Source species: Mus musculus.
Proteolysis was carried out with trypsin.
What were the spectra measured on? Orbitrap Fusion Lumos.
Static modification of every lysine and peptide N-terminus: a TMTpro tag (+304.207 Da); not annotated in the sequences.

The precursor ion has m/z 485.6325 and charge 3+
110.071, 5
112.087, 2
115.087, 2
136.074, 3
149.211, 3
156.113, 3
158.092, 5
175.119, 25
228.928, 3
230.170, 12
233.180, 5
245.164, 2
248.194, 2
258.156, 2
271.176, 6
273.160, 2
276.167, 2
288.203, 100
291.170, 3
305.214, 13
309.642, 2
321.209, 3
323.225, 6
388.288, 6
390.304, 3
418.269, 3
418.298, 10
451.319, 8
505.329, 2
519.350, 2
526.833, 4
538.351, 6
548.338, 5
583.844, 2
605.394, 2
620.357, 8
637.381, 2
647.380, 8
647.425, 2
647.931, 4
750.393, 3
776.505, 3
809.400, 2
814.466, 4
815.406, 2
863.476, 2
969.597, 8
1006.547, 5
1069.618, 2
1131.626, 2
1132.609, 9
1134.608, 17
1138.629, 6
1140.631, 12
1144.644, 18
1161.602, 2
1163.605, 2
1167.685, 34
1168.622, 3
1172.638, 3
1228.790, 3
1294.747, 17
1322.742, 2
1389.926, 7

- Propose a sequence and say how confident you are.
  LSDKDLR
How sure: 99%

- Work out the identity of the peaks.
  175.119 y1 | 288.203 y2 | 418.269 y4^2 | 418.298 b1 | 505.329 b2 | 620.357 b3 | 526.833 b4^2 | 1167.685 b5 | 158.092 y1-NH3 | 271.176 y2-NH3 | 390.304 a1 | 548.338 int. DK | 750.393 int. SDKD | 112.087 imm. R-NH3 | 305.214 whole tag